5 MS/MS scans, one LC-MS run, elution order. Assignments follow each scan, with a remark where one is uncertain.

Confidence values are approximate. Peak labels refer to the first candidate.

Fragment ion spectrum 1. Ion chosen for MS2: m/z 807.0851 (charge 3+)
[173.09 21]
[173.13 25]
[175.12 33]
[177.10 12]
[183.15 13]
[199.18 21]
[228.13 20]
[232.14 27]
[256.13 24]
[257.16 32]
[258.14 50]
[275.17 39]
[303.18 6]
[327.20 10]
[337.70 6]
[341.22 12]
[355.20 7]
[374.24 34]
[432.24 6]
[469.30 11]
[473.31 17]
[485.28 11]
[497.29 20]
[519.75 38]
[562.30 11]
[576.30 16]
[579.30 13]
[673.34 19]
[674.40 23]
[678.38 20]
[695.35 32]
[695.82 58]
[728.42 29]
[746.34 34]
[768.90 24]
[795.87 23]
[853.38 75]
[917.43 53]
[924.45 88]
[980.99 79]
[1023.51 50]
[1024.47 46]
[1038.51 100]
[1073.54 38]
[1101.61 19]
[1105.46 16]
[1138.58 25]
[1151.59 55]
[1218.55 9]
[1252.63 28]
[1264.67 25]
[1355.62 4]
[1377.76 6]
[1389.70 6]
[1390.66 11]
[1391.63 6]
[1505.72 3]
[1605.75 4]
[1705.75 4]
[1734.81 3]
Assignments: 275.17 y(2), 374.24 y(3), 473.31 y(4), 432.24 b(4), 579.30 b(5), 678.38 b(6), 1023.51 b(9), 695.82 b(12)²⁺, 746.34 b(13)²⁺, 795.87 b(14)²⁺, 1705.75 b(15), 853.38 b(15)²⁺, 917.43 b(16)²⁺, 257.16 y(2)-H2O, 258.14 y(2)-NH3, 327.20 internal VVQ
Best candidate: RGFAFVTFD[Dehydrated]DHDTVDKIVVQK
Reliability: speculative, 35%
Close rivals: RGFAFVT[Dehydrated]FDDHDTVDKIVVQK (speculative, 30%); RGFAFVTFDD[Dehydrated]HDTVDKIVVQK (speculative, 10%); RGFAFVTFDDHD[Dehydrated]TVDKIVVQK (speculative, 10%)

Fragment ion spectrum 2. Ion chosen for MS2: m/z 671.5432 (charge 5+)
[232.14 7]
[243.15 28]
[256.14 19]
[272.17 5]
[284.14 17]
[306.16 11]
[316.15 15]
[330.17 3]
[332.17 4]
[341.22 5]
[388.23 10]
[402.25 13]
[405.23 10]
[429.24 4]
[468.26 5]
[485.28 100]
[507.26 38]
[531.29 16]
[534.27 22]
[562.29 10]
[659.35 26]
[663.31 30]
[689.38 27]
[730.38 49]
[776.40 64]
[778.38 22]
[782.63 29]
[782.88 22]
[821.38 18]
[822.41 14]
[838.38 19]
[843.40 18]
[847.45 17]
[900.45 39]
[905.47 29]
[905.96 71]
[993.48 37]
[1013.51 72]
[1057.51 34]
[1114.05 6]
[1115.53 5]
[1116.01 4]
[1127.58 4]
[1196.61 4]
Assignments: 232.14 y(2), 402.25 y(4), 531.29 y(5), 659.35 y(6), 330.17 y(6)²⁺, 730.38 y(7), 1013.51 y(9), 507.26 y(9)²⁺, 847.45 b(15)²⁺, 562.29 y(10)-H2O²⁺, 316.15 internal TDV, 429.24 internal ITDV
Best candidate: IITDVIGNPEEERRAAFYHQPWAQEAVGR selected as M+1
Reliability: good, 90%
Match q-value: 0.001; Stretches of unproven order: I1-A15, A16-Q20, P21-W22, A26-V27, G28-R29

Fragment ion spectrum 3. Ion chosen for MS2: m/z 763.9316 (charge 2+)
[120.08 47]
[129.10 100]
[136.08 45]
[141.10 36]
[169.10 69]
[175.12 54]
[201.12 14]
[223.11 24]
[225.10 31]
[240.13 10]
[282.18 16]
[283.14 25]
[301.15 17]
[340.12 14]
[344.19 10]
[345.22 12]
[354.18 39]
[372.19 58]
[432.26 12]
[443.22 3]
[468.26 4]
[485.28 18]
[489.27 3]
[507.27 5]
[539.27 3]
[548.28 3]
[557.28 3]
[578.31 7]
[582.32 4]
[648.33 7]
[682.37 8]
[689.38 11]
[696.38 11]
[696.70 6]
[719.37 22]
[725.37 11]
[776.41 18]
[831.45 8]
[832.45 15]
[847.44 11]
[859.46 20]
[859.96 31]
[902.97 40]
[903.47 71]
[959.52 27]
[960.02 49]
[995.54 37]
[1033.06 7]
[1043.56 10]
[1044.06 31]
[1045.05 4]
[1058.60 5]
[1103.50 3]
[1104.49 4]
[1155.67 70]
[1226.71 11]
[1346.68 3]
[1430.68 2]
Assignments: 175.12 y(1), 432.26 y(4), 648.33 y(6), 719.37 y(7), 832.45 y(8), 1155.67 y(11), 1226.71 y(12), 301.15 b(3), 372.19 b(4), 582.32 b(6), 283.14 b(3)-H2O, 354.18 b(4)-H2O, 344.19 a(4), 282.18 internal API
Best candidate: [Formyl]-SGKAPILIATDVASR
Reliability: fair, 70%
Close rivals: S[Formyl]GKAPILIATDVASR (speculative, 5%)

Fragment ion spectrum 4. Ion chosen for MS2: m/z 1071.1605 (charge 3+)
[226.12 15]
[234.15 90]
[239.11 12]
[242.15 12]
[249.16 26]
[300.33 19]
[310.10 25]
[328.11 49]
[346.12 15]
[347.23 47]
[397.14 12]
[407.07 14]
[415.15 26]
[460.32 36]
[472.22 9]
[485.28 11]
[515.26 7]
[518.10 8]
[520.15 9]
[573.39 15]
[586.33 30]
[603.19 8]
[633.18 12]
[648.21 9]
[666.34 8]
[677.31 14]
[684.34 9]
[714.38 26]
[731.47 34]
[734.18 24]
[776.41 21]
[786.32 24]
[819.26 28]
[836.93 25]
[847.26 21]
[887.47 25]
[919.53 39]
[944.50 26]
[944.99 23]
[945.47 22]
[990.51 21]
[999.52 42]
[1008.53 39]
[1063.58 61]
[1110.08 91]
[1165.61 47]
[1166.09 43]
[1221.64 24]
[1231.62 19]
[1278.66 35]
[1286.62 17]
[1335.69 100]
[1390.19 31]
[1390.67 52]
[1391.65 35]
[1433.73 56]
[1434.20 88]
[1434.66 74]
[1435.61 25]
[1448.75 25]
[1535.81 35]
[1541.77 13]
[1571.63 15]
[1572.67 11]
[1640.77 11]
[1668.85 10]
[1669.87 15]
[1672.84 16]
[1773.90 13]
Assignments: no ion series assigned
Best candidate: unidentified

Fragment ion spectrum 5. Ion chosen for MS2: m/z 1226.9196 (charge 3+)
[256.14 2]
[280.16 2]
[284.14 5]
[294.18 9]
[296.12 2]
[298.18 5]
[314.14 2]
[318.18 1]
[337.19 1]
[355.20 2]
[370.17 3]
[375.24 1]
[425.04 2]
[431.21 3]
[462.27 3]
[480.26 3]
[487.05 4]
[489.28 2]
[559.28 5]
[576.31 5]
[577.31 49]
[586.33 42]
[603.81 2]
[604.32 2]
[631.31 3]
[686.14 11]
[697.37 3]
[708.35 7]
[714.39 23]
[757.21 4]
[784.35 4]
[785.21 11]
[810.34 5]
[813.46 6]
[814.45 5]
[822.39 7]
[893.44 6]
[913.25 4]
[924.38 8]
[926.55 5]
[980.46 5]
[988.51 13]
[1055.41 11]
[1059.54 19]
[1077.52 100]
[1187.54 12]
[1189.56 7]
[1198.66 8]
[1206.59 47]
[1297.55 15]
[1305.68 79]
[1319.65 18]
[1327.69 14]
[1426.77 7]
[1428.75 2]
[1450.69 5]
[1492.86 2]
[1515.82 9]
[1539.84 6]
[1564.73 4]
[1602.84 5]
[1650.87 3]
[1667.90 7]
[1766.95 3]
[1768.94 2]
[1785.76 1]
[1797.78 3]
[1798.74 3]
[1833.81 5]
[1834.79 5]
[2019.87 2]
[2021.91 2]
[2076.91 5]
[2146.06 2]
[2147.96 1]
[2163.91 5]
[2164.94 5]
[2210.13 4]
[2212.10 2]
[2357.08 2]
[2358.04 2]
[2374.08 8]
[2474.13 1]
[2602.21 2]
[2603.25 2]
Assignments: 294.18 y(2), 480.26 y(3), 577.31 y(4), 708.35 y(5), 822.39 y(6), 893.44 y(7), 980.46 y(8), 1077.52 y(9), 1319.65 y(11), 1450.69 y(12), 1564.73 y(13), 1833.81 y(16), 2019.87 y(17), 2076.91 y(18), 2163.91 y(19), 2374.08 y(21), 1187.54 y(21)²⁺, 462.27 b(4), 576.31 b(5), 337.19 b(6)²⁺, 988.51 b(9), 1059.54 b(10), 603.81 b(11)²⁺, 1305.68 b(12), 1515.82 b(14), 1602.84 b(15), 2602.21 b(24), 559.28 b(5)-NH3, 256.14 internal PW-CO, 280.16 internal PIS-H2O, 284.14 internal PW, 296.12 internal PDT-H2O, 298.18 internal PIS, 314.14 internal PDT, 318.18 internal VAF, 355.20 internal PISG, 370.17 internal PSAN, 431.21 internal PWF, 631.31 internal PDTVAF, 604.32 b(11)²⁺ iso1
Best candidate: KIGYNPDTVAFVPISGWN[Ammonia-loss]GDNMLEPSANMPWFK
Reliability: fair, 65%

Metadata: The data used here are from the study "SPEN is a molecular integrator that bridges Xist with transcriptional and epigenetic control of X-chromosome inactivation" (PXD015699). Organism of origin: Mus musculus. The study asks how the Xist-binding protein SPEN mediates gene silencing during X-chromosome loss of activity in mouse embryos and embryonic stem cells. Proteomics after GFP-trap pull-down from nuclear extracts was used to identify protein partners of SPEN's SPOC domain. Sample conditions: material: nuclear extract; extract: GFP-trap immunoprecipitate. Cleavage enzyme: trypsin. How were the spectra acquired? On Q Exactive HF-X, using HCD.